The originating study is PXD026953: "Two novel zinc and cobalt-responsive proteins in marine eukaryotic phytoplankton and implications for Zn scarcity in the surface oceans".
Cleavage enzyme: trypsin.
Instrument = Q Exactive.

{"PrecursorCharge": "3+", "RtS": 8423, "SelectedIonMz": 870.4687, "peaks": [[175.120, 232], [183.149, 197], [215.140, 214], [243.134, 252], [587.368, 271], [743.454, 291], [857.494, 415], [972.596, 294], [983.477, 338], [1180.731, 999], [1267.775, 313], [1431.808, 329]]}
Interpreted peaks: 175.120 y1 +R, 587.368 y4 +WIL, 743.454 y6 +GV, 857.494 y7 +N, 1180.731 y10 +PLL, 1267.775 y11 +S, 243.134 b2 +LE, 983.477 b9, 215.140 a2
First choice: LEALNPTEDPVYSPLLNGVWILR (fairly confident)
Error: -2.2 ppm; Share of listed intensity explained: 80%; Bonds covered: 8 of 22; Protein: phosphatidyl-N-methylethanolamine N-methyltransferase (THAPS_6817, B5YMK1); Neutral mass: 2608.384 Da; Residues the ladder does not order: L1-E2, A3-D9, P10-Y12, P14-L16, G18-V19, W20-L22